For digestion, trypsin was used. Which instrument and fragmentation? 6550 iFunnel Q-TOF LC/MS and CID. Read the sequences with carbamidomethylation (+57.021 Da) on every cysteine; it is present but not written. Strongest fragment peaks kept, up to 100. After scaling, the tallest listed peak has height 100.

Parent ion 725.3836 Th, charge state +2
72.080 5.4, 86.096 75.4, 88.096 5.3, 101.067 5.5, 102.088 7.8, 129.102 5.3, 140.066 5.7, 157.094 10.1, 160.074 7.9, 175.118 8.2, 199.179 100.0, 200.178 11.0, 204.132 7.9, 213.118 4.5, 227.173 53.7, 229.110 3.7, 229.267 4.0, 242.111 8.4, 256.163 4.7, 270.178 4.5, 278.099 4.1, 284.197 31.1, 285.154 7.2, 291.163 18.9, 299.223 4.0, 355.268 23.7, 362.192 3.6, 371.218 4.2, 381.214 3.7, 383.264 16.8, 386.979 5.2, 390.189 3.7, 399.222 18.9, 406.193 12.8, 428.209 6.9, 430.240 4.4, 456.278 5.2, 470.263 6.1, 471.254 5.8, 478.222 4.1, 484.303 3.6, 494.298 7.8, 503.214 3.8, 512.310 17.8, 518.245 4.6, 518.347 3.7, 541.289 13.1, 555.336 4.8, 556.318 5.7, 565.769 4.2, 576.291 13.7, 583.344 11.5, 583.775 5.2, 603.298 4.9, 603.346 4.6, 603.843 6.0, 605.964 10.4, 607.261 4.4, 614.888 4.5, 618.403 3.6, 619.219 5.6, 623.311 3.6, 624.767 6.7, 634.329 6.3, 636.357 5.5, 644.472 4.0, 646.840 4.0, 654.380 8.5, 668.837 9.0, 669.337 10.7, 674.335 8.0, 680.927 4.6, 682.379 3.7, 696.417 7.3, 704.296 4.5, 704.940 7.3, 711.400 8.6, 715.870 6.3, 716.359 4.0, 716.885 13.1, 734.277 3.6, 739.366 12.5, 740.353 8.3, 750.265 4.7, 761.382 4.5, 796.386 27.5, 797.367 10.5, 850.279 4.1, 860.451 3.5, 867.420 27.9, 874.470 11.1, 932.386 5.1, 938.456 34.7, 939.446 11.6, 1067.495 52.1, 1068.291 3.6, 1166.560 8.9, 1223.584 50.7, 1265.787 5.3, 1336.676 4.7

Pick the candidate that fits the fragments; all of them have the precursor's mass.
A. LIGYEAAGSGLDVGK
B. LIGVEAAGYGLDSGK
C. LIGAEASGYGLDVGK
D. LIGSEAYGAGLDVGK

B fits best. Matched b and y ions stand at 8 for A, 21 for B, 7 for C and 7 for D.

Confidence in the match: 0.99
Fragment assignments:
- imm. V, 72.080
- imm. L/I, 86.096
- y1-H2O, 129.102
- a2, 199.179
- y2, 204.132
- b2, 227.173
- int. IGV, 270.178
- b3, 284.197
- y3, 291.163
- a4, 355.268
- b4, 383.264
- y8-NH3(2+), 390.189
- int. IGVE, 399.222
- y4, 406.193
- b5-H2O, 494.298
- b5, 512.310
- y6, 576.291
- b6, 583.344
- y13-H2O(2+), 603.298
- b7, 654.380
- y14(2+), 668.837
- y14(2+) isotope, 669.337
- b8, 711.400
- y7, 739.366
- y8, 796.386
- y9, 867.420
- b9, 874.470
- y10, 938.456
- y11, 1067.495
- y12, 1166.560
- y13, 1223.584
- y14, 1336.676